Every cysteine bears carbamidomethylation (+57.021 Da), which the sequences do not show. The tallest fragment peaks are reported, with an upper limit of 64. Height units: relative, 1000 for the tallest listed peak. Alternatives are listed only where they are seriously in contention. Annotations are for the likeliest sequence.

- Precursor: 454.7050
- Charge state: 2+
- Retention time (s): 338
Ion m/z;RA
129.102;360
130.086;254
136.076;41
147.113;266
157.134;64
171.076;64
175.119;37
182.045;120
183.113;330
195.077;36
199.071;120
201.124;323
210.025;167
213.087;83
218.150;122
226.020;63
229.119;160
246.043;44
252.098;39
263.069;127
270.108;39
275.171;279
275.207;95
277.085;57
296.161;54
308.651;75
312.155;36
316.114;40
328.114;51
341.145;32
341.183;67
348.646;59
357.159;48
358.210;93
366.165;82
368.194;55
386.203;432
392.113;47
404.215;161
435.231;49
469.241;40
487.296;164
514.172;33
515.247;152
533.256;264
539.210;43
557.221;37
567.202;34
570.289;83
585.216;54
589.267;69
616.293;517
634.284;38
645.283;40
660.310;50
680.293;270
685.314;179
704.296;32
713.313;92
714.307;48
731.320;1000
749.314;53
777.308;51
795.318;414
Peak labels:
* 147.113 = y1 +K
* 218.150 = y2 +A
* 275.171 = y3 +G
* 404.215 = y4 +T(+27.99)
* 533.256 = y5 +E
* 680.293 = y6 +M(+15.99)
* 795.318 = y7 +D
* 229.119 = b2 +LD
* 129.102 = y1-H2O
* 130.086 = y1-NH3
* 386.203 = y4-H2O
* 515.247 = y5-H2O
* 616.293 = y6-CH4SO
* 731.320 = y7-CH4SO
* 777.308 = y7-H2O
* 312.155 = b3-CH4SO
* 201.124 = a2
* 316.114 = internal ET(+27.99)G
* 392.113 = internal DM(+15.99)E
Interpretation: LDM(+15.99)ET(+27.99)GAK, probability 90%
Monoisotopic mass: 907.3957 Da
Precursor mass error: -0.3 ppm
Bonds covered: 7 of 7
Precursor neutral mass: 907.395 Da

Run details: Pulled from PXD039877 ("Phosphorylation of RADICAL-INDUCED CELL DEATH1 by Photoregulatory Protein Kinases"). Sample: Arabidopsis thaliana. Conditions of this sample: material: recombinant GST-RCD1 protein; treatment: in vitro kinase assay with GST-PPK4; extract: TiO2 phosphopeptide enrichment. The proteins had been digested by trypsin. Acquired on Q Exactive HF with HCD.